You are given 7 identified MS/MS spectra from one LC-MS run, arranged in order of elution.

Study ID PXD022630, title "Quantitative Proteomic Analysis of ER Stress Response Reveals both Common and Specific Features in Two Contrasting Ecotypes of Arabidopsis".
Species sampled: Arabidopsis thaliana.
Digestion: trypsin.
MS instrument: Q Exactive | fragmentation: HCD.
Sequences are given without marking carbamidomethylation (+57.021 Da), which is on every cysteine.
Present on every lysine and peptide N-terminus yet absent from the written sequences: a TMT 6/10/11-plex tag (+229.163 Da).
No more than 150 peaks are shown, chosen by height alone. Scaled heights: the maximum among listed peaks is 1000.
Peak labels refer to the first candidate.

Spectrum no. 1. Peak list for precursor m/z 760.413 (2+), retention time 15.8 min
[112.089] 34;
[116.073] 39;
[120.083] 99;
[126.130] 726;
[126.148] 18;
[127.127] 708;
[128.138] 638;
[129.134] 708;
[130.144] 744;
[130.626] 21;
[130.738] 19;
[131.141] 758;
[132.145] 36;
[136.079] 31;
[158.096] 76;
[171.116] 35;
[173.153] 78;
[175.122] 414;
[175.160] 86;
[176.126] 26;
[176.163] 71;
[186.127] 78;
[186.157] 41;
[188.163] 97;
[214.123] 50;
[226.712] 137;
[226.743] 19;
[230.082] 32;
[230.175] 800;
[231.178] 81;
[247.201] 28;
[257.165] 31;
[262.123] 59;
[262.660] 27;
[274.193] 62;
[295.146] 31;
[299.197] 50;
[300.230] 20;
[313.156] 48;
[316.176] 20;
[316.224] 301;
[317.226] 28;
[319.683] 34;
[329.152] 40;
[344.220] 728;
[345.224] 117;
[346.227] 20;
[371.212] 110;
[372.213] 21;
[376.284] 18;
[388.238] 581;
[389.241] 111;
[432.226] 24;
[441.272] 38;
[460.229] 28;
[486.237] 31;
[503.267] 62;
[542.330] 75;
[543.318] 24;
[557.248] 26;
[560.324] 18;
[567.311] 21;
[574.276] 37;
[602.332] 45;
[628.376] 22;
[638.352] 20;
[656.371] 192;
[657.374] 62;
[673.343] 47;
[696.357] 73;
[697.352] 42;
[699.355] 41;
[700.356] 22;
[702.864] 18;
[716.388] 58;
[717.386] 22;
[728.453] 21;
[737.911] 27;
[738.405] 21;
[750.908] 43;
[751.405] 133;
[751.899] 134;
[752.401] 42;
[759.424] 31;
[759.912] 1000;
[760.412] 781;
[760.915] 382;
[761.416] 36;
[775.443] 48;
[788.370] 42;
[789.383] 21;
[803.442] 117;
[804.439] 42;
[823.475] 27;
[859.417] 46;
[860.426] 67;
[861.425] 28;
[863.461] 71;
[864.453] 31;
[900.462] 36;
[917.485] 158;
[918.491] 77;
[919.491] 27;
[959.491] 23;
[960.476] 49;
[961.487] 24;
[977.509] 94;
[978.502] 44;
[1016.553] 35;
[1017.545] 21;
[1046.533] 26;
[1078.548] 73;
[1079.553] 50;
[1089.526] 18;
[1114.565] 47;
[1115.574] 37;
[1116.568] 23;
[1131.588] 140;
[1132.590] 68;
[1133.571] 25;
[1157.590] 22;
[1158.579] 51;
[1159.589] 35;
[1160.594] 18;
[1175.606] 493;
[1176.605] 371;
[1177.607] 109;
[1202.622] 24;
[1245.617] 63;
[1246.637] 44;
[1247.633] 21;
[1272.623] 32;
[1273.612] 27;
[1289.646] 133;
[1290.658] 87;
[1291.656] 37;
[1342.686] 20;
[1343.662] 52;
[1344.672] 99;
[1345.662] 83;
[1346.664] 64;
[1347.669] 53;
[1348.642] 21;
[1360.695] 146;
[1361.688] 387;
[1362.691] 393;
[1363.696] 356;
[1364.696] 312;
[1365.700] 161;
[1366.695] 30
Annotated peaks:
y1	175.122
y2	274.193
y3	388.238
y4	503.267
y5	602.332
y6	716.388
y7	863.461
y7++	432.226
y8	977.509
y9	1078.548
y10	1175.606
b1	344.220
b2	441.272
b3	542.330
b4	656.371
b5	803.442
b6	917.485
b7	1016.553
b8	1131.588
b9	1245.617
y1-NH3	158.096
y2-NH3	257.165
y3-NH3	371.212
y4-NH3	486.237
y6-NH3	699.355
y8-H2O	959.491
y8-NH3	960.476
y10-H2O	1157.590
y10-NH3	1158.579
b4-H2O	638.352
b6-NH3	900.462
b8-NH3	1114.565
a1	316.224
a4	628.376
a5	775.443
precursor-H2O++	750.908
precursor-NH3++	751.405
precursor++	759.912
NV-CO internal	186.127
NV internal	214.123
DN internal	230.082
NF internal	262.123
PTN-H2O internal	295.146
PTN internal	313.156
NVD internal	329.152
PTNF internal	460.229
PTNFN internal	574.276
PTNFNV internal	673.343
immonium R-NH3	112.089
immonium F	120.083
whole tag	230.175
tag reporter	126.130
tag reporter	127.127
tag reporter	128.138
tag reporter	129.134
tag reporter	130.144
tag reporter	131.141
tag reporter 13C	132.145
y1 13C	176.126
whole tag 13C	231.178
a1 13C	317.226
b1 13C	345.224
b1 13C2	346.227
y3-NH3 13C	372.213
y3 13C	389.241
b4 13C	657.374
y6-NH3 13C	700.356
y6 13C	717.386
precursor-NH3++ 13C	751.899
precursor-NH3++ 13C2	752.401
precursor++ 13C	760.412
precursor++ 13C2	760.915
precursor++ 13C3	761.416
b5 13C	804.439
y7 13C	864.453
b6 13C	918.491
b6 13C2	919.491
y8-NH3 13C	961.487
y8 13C	978.502
b7 13C	1017.545
y9 13C	1079.553
b8-NH3 13C	1115.574
b8-NH3 13C2	1116.568
b8 13C	1132.590
y10-NH3 13C	1159.589
y10-NH3 13C2	1160.594
y10 13C	1176.605
y10 13C2	1177.607
b9 13C	1246.637
b9 13C2	1247.633
Leading candidate: NPTNFNVDNVR at M+1 (0.99)
Order taken from the database: none

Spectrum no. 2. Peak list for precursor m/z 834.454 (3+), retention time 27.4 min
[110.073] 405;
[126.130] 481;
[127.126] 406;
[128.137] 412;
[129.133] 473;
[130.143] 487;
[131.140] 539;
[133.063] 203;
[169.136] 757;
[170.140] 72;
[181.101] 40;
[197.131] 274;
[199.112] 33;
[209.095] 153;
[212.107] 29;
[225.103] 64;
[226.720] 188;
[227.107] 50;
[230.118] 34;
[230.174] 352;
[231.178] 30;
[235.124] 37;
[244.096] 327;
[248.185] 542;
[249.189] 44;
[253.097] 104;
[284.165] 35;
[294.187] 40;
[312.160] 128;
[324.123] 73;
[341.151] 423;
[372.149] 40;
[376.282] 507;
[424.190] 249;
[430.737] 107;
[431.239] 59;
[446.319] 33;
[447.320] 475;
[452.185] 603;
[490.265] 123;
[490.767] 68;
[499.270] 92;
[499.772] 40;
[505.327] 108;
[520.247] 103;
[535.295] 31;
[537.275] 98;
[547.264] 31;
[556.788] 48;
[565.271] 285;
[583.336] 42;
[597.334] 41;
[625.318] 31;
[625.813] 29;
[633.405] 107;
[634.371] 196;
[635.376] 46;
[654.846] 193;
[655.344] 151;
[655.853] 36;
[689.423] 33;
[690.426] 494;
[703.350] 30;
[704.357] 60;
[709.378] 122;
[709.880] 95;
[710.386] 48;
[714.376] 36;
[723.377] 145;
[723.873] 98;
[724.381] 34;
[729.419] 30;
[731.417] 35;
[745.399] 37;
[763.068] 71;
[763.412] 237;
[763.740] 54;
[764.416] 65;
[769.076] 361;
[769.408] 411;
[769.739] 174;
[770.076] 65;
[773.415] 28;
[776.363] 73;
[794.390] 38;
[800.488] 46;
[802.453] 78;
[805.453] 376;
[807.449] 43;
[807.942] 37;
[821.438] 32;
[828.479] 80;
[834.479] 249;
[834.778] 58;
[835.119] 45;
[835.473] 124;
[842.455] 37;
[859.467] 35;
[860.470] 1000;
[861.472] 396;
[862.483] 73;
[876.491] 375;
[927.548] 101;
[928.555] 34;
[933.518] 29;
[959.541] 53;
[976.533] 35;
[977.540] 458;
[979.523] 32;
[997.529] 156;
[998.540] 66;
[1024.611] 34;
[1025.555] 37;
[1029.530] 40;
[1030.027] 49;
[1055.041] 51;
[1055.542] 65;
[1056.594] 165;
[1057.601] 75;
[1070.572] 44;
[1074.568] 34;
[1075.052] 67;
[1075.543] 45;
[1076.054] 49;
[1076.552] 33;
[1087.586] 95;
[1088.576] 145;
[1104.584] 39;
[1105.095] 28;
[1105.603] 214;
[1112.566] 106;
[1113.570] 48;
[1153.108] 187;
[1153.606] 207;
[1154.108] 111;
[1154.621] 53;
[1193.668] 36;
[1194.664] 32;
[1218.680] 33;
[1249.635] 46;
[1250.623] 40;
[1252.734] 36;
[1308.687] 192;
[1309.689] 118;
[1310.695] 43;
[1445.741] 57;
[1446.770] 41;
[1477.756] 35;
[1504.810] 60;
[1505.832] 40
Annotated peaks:
y1	376.282
y2	505.327
y3	634.371
y4	763.412
y5	860.470
y5++	430.737
y6	997.529
y6++	499.270
y7	1112.566
y7++	556.788
y8	1249.635
y8++	625.318
y10	1477.756
b8	1024.611
b10	1252.734
b12	1504.810
b13++	821.438
y4-H2O	745.399
y5-H2O	842.455
y6-H2O	979.523
y6-H2O++	490.265
y16-H2O++	1029.530
PVS internal	284.165
immonium H	110.073
whole tag	230.174
tag reporter	126.130
tag reporter	127.126
tag reporter	128.137
tag reporter	129.133
tag reporter	130.143
tag reporter	131.140
whole tag 13C	231.178
y5++ 13C	431.239
y6-H2O++ 13C	490.767
y6++ 13C	499.772
y8++ 13C	625.813
y3 13C	635.376
y4 13C	764.416
y5 13C	861.472
y5 13C2	862.483
y6 13C	998.540
y16-H2O++ 13C	1030.027
y7 13C	1113.570
y8 13C	1250.623
b12 13C	1505.832
Leading candidate: PVPVSESVVEHDHPEEEK (0.99)
Order taken from the database: P1-V8, V9-E10

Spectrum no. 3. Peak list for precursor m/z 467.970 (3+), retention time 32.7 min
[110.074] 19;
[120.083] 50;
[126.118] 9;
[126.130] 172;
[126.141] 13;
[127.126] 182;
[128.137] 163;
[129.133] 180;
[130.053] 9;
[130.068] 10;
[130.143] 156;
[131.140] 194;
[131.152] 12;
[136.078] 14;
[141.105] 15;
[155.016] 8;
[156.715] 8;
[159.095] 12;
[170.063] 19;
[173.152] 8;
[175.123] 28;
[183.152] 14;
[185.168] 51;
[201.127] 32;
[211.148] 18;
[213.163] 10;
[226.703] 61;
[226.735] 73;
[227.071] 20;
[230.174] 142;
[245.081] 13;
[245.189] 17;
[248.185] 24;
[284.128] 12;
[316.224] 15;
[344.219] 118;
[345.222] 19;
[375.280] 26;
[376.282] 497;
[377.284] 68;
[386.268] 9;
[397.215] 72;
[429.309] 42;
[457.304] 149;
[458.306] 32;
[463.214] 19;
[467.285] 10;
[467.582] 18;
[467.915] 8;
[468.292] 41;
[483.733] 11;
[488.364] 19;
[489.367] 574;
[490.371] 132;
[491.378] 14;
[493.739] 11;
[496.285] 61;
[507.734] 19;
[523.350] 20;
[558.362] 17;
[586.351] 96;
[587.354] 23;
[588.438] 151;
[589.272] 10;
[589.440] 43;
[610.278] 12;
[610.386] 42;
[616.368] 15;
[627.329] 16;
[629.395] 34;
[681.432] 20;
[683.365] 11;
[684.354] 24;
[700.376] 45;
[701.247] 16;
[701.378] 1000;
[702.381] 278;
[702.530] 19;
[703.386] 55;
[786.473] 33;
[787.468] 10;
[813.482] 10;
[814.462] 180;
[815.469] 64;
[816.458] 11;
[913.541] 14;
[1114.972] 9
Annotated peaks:
y1	376.282
y2	489.367
y2++	245.189
y3	588.438
b1	344.219
b2	457.304
b3	586.351
b4	701.378
b5	814.462
b6	913.541
b4-H2O	683.365
b4-NH3	684.354
a1	316.224
a2	429.309
a5	786.473
IV-CO internal	185.168
IV internal	213.163
ED-H2O internal	227.071
ED internal	245.081
whole tag	230.174
tag reporter	126.118
tag reporter	126.130
tag reporter	127.126
tag reporter	128.137
tag reporter	129.133
tag reporter	130.143
tag reporter	131.140
tag reporter	131.152
b1 13C	345.222
y1 13C	377.284
b2 13C	458.306
y2 13C	490.371
y2 13C2	491.378
b3 13C	587.354
y3 13C	589.440
b4 13C	702.381
b4 13C2	703.386
a5 13C	787.468
b5 13C	815.469
Leading candidate: NIEDIVLK (0.99)
Order taken from the database: none

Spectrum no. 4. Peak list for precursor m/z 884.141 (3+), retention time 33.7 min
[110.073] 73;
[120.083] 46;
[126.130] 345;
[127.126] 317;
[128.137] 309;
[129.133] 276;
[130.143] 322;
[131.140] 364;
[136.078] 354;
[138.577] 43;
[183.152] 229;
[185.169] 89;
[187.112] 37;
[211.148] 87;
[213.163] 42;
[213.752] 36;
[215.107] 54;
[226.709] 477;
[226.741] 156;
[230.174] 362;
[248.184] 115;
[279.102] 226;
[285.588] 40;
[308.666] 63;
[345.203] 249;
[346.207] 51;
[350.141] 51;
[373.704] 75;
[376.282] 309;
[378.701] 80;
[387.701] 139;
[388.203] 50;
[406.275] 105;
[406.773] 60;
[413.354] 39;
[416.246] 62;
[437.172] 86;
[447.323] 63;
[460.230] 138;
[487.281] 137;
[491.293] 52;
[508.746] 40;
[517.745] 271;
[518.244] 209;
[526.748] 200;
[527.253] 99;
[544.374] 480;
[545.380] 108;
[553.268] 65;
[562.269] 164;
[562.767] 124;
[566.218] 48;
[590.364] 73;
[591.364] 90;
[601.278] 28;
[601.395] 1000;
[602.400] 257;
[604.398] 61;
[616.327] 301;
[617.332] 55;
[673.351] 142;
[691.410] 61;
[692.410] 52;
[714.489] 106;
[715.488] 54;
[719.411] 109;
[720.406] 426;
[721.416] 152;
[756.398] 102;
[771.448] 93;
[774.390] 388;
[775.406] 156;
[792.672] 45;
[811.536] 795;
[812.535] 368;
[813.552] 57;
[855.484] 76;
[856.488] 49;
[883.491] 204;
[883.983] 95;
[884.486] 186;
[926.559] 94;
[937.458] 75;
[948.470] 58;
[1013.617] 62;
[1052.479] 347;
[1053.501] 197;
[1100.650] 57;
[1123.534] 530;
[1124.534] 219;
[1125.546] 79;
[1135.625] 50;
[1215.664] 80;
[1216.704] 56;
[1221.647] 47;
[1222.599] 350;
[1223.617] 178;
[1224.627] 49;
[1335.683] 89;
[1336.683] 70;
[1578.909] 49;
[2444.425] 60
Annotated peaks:
y1	376.282
y2	447.323
y3	544.374
y4	601.395
y5	714.489
y6	811.536
y6++	406.275
y7	926.559
y8	1013.617
y9	1100.650
y10	1215.664
b1	345.203
b2	416.246
b3	487.281
b4	616.327
b5	673.351
b6	774.390
b7	937.458
b8	1052.479
b9	1123.534
b10	1222.599
b11	1335.683
b6-H2O	756.398
PI-CO internal	183.152
VI-CO internal	185.169
VD-CO internal	187.112
PI internal	211.148
VI internal	213.163
VD internal	215.107
YD internal	279.102
YDA internal	350.141
GTYD internal	437.172
immonium Y	136.078
whole tag	230.174
tag reporter	126.130
tag reporter	127.126
tag reporter	128.137
tag reporter	129.133
tag reporter	130.143
tag reporter	131.140
b1 13C	346.207
y6++ 13C	406.773
y3 13C	545.380
y4 13C	602.400
b4 13C	617.332
y5 13C	715.488
b6 13C	775.406
y6 13C	812.535
y6 13C2	813.552
b9 13C	1124.534
b9 13C2	1125.546
b10 13C	1223.617
b10 13C2	1224.627
b11 13C	1336.683
Leading candidate: N[Deamidated]AAEGTYDAVIVDSSDPIGPAK at M+1 (0.90)
Order taken from the database: none

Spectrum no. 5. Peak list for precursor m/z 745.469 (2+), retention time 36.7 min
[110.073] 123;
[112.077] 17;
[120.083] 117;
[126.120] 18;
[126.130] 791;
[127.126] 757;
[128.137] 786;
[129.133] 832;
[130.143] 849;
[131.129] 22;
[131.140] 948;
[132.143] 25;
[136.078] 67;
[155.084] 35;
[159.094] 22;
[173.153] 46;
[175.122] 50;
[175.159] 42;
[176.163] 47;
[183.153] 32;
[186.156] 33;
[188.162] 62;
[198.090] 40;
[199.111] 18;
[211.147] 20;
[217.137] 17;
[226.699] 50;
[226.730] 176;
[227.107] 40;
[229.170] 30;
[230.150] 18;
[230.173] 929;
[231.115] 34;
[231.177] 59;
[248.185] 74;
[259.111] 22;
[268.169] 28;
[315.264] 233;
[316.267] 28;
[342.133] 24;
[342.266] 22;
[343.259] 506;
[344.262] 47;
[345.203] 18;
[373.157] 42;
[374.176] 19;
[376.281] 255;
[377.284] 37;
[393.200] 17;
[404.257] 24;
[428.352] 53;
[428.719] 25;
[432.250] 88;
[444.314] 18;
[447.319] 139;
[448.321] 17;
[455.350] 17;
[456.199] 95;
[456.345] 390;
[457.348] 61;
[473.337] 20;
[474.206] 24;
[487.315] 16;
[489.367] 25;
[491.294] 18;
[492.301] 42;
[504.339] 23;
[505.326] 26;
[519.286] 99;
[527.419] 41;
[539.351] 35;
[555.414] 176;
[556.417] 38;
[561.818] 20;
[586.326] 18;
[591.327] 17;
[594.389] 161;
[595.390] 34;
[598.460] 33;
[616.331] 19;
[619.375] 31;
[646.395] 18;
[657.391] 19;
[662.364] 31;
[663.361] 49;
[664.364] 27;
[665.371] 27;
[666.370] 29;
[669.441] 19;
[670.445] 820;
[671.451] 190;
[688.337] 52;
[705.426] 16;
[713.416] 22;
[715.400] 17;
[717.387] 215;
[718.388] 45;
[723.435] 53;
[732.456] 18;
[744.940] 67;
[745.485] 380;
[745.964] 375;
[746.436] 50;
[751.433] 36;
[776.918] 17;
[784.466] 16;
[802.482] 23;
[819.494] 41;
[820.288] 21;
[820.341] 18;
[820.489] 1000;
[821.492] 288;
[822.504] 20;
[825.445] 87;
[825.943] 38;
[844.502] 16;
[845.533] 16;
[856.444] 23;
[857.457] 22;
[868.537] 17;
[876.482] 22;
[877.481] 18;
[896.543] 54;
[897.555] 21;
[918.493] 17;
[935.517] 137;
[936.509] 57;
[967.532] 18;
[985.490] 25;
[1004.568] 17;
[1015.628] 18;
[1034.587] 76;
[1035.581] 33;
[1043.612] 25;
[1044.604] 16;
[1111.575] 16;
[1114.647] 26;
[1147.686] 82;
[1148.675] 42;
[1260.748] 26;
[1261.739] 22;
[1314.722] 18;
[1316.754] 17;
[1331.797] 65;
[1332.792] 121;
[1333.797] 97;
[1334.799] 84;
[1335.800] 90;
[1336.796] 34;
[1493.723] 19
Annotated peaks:
y1	376.281
y2	447.319
y3	594.389
y4	723.435
y5	820.489
y6	935.517
y7	1034.587
b1	343.259
b2	456.345
b3	555.414
b4	670.445
b6	896.543
b7	1043.612
b8	1114.647
y4-H2O	705.426
y5-H2O	802.482
y6-NH3	918.493
a1	315.264
a2	428.352
a3	527.419
a6	868.537
a7	1015.628
PE-CO internal	199.111
PE internal	227.107
DPE internal	342.133
PEF internal	374.176
immonium F	120.083
whole tag	230.173
tag reporter	126.120
tag reporter	126.130
tag reporter	127.126
tag reporter	128.137
tag reporter	129.133
tag reporter	130.143
tag reporter	131.140
tag reporter 13C	132.143
whole tag 13C	231.177
a1 13C	316.267
b1 13C	344.262
y1 13C	377.284
y2 13C	448.321
b2 13C	457.348
b3 13C	556.417
y3 13C	595.390
b4 13C	671.451
y5 13C	821.492
y5 13C2	822.504
b6 13C	897.555
y6 13C	936.509
y7 13C	1035.581
b7 13C	1044.604
Leading candidate: LLVDPEFAK (0.99)
Order taken from the database: none

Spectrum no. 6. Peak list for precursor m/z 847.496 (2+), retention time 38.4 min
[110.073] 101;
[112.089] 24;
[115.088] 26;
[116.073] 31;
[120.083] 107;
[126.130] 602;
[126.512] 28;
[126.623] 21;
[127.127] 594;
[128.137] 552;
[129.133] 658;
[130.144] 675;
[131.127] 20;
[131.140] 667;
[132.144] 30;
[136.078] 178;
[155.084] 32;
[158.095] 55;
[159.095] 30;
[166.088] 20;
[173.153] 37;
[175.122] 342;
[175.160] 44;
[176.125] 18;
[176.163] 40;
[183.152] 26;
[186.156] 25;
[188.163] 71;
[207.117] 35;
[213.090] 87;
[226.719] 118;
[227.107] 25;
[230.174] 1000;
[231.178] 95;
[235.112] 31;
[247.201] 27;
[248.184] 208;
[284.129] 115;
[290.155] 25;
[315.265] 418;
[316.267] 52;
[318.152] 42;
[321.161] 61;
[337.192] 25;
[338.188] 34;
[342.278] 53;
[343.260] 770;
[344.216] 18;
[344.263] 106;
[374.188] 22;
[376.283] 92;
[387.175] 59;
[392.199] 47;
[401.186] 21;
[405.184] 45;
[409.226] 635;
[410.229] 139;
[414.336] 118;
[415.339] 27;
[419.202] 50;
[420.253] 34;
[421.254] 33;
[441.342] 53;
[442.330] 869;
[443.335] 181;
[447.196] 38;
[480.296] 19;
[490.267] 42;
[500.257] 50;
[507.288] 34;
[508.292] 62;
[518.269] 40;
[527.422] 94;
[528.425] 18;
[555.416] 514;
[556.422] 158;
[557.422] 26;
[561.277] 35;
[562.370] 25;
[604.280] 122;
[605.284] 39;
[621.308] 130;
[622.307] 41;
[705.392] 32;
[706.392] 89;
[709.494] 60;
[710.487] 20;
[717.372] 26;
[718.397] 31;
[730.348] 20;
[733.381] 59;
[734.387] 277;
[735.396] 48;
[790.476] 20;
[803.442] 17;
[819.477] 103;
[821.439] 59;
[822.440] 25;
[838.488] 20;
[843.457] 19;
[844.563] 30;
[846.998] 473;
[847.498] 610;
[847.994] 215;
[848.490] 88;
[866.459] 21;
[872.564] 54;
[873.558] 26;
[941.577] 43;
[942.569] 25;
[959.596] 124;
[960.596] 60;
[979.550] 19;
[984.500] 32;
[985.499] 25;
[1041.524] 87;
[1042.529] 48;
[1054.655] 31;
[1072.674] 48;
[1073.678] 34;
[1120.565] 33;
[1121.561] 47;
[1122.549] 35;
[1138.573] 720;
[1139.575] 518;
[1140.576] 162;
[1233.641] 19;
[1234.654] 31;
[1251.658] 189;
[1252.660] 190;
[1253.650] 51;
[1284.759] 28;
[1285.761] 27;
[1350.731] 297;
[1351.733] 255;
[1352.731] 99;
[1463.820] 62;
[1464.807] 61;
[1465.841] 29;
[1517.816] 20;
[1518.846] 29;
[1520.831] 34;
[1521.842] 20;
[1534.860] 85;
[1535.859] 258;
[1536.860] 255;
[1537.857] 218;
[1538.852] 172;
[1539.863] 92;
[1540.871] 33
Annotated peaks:
y1	175.122
y2	338.188
y3	409.226
y5	621.308
y6	734.387
y7	821.439
y8	984.500
y9	1041.524
y10	1138.573
y11	1251.658
y12	1350.731
b1	343.260
b2	442.330
b3	555.416
b5	709.494
b6	872.564
b7	959.596
b8	1072.674
b10	1284.759
b12	1518.846
y1-NH3	158.095
y2-NH3	321.161
y3-NH3	392.199
y5-NH3	604.280
y6-NH3	717.372
y10-H2O	1120.565
y10-NH3	1121.561
y10-NH3++	561.277
y11-H2O	1233.641
b7-H2O	941.577
b8-H2O	1054.655
a1	315.265
a2	414.336
a3	527.422
a6	844.563
precursor-NH3++	838.488
precursor++	846.998
PG internal	155.084
AY-CO internal	207.117
PD internal	213.090
AY internal	235.112
PDA internal	284.129
PGY internal	318.152
PGYS internal	405.184
PDAY internal	447.196
PGYSL internal	518.269
immonium R-NH3	112.089
immonium Y	136.078
whole tag	230.174
tag reporter	126.130
tag reporter	127.127
tag reporter	128.137
tag reporter	129.133
tag reporter	130.144
tag reporter	131.140
tag reporter 13C	132.144
y1 13C	176.125
whole tag 13C	231.178
a1 13C	316.267
b1 13C	344.263
y3 13C	410.229
a2 13C	415.339
b2 13C	443.335
a3 13C	528.425
b3 13C	556.422
b3 13C2	557.422
y5-NH3 13C	605.284
y5 13C	622.307
b5 13C	710.487
y6 13C	735.396
y7 13C	822.440
precursor++ 13C	847.498
precursor++ 13C2	847.994
precursor++ 13C3	848.490
b6 13C	873.558
b7-H2O 13C	942.569
b7 13C	960.596
y8 13C	985.499
y9 13C	1042.529
b8 13C	1073.678
y10-NH3 13C	1122.549
y10 13C	1139.575
y10 13C2	1140.576
y11-H2O 13C	1234.654
y11 13C	1252.660
y11 13C2	1253.650
b10 13C	1285.761
y12 13C	1351.733
y12 13C2	1352.731
Leading candidate: IVLPGYSLPDAYR at M+1 (0.99)
Order taken from the database: P9-D10

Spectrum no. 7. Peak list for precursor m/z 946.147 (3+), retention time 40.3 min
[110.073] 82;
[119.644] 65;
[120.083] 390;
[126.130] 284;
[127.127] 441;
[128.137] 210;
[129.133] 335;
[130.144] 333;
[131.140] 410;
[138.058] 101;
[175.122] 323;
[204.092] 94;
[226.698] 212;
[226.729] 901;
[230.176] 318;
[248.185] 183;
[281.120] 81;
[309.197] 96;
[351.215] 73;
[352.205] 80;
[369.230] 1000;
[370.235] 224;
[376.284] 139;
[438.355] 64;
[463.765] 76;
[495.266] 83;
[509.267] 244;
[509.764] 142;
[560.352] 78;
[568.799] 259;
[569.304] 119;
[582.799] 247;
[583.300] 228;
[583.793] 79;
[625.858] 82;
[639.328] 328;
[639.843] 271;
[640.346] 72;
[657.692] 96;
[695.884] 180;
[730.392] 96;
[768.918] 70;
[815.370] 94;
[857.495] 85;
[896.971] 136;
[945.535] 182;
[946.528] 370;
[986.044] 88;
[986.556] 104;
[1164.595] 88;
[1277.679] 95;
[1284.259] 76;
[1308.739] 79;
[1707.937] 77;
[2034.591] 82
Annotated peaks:
y1	175.122
y3	369.230
y7	815.370
b5	857.495
b6++	509.267
b7	1164.595
b7++	582.799
b8	1277.679
b8++	639.328
b9++	695.884
b13++	896.971
y3-H2O	351.215
y3-NH3	352.205
b10-H2O++	730.392
immonium F	120.083
whole tag	230.176
tag reporter	126.130
tag reporter	127.127
tag reporter	128.137
tag reporter	129.133
tag reporter	130.144
tag reporter	131.140
y3 13C	370.235
b6++ 13C	509.764
b7++ 13C	583.300
b7++ 13C2	583.793
Leading candidate: RNEVECFLLSSIDIDSEDDPPR at M+1 (0.90)
Order taken from the database: R1-E5, S10-D13, I14-D15, S16-D19